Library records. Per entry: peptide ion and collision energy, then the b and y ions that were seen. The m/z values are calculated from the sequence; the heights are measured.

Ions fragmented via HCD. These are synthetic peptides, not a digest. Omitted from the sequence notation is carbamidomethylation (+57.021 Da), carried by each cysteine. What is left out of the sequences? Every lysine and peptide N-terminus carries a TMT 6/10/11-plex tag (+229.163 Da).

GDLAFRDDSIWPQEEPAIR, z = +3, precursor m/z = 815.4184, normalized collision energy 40
175.119	63	y1
287.192	5	b1
288.203	6	y2
359.240	2	y3
402.219	44	b2
445.258	8	b6²⁺
456.293	100	y4
470.248	6	y8²⁺
502.772	17	b7²⁺
515.303	19	b3
560.285	73	b8²⁺
585.336	27	y5
586.340	49	b4
603.801	26	b9²⁺
660.343	24	b10²⁺
714.378	16	y6
733.408	18	b5
753.383	37	b11²⁺
801.909	5	b12²⁺
842.437	13	y7
856.424	1	y14²⁺
865.939	13	b13²⁺
889.509	2	b6
929.958	2	y15²⁺
930.460	14	b14²⁺
939.489	88	y8
965.476	6	y16²⁺
994.981	9	b15²⁺
1004.536	3	b7
1022.018	14	y17²⁺
1043.508	2	b16²⁺
1079.026	2	b17²⁺
1079.532	2	y18²⁺
1119.563	11	b8
1125.569	23	y9
1135.568	6	b18²⁺
1206.595	7	b9
1238.653	6	y10
1319.679	9	b10
1325.685	28	y11
1440.712	5	y12
1505.759	6	b11
1555.739	4	y13

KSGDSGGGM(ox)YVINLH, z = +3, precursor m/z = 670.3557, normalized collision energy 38
156.077	100	y1
269.161	16	y2
294.218	2	b1²⁺
337.734	2	b2²⁺
366.244	1	b3²⁺
383.204	8	y3
423.758	33	b4²⁺
467.274	4	b5²⁺
495.785	4	b6²⁺
496.288	5	y4
524.295	9	b7²⁺
552.806	75	b8²⁺
587.428	3	b1
626.324	77	b9²⁺
707.855	34	b10²⁺
757.390	11	b11²⁺
813.932	1	b12²⁺
846.509	4	b4
870.953	1	b13²⁺
933.541	1	b5
1047.583	1	b7
1104.605	4	b8
1251.640	2	b9

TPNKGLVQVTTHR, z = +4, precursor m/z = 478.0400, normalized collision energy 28
175.119	5	y1
257.640	7	y4²⁺
307.174	5	y5²⁺
312.178	5	y2
331.218	5	b1
371.204	5	y6²⁺
413.226	12	y3
420.738	5	y7²⁺
478.800	100	b5²⁺
514.273	37	y4
535.342	88	b6²⁺
584.876	37	b7²⁺
613.342	20	y5
648.906	22	b8²⁺
698.440	2	b9²⁺
741.400	12	y6

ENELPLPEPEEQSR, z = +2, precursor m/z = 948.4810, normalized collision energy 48
175.119	45	y1
262.151	14	y2
359.213	85	b1
390.210	23	y3
473.256	83	b2
519.252	18	y4
602.298	100	b3
648.295	2	y5
715.382	24	b4
745.348	28	y6
812.435	8	b5
925.519	2	b6
971.443	5	y8
1181.580	4	y10

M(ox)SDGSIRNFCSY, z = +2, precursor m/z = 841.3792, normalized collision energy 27
182.081	3	y1
269.113	6	y2
377.206	13	b1
429.144	8	y3
496.755	8	b7²⁺
553.777	7	b8²⁺
576.212	2	y4
579.265	52	b3
627.311	4	b9²⁺
636.286	3	b4
707.326	14	b10²⁺
723.318	5	b5
836.402	8	b6
846.356	6	y6
959.440	5	y7
1046.472	3	y8
1103.494	100	y9
1218.521	15	y10
1305.553	25	y11

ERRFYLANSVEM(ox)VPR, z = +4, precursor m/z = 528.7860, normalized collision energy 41
136.589	3	y2²⁺
175.119	49	y1
272.172	77	y2
273.499	3	b4³⁺
327.854	5	b5³⁺
336.211	5	b3²⁺
359.213	18	b1
365.548	8	b6³⁺
371.240	38	y3
389.228	11	b7³⁺
409.745	3	b4²⁺
427.242	56	b8³⁺
456.252	21	b9³⁺
489.275	2	b10³⁺
491.277	13	b5²⁺
515.314	3	b2
518.276	31	y4
532.289	2	b11³⁺
547.819	20	b6²⁺
640.359	100	b8²⁺
647.318	57	y5
683.875	34	b9²⁺
733.409	5	b10²⁺
746.387	3	y6
797.931	10	b11²⁺